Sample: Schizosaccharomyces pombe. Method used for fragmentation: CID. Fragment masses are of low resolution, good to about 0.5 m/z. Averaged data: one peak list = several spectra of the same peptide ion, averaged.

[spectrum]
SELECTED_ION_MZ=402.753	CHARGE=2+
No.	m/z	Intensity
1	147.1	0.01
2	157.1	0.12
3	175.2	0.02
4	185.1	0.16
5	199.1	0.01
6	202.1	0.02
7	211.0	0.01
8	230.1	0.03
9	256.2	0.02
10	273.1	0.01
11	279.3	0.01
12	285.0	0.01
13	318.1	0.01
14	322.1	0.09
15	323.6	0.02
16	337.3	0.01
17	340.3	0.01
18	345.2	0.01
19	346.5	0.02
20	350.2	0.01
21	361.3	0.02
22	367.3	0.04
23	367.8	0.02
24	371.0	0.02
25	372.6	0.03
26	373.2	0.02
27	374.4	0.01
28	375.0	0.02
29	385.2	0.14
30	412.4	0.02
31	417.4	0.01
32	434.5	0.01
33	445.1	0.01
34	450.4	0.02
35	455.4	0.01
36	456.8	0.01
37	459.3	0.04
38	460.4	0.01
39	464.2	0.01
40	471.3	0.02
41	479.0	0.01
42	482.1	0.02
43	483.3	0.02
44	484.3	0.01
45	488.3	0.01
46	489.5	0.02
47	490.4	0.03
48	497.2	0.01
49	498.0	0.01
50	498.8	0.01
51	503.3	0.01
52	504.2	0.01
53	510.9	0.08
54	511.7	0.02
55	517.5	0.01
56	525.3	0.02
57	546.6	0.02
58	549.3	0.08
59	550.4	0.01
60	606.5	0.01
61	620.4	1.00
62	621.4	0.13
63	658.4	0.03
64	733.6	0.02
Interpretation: AIAGFVVK (confidence 0.95)
Modified residues: none
Monoisotopic mass: 803.4905 Da
Cleavages seen: 4 of 7
Source protein: UPF0659 protein C216.03 (SPBC216.03, Q9Y7K0)
Protein positions: 231-238
Organism: Schizosaccharomyces pombe
Stretches of unproven order: G4-V7
Assigned peaks: a(2) 157.1, b(2) 185.1, y(7)++ 367.3, y(5) 549.3, y(5) iso1 550.4, y(6) 620.4, y(6) iso1 621.4, b(7) 658.4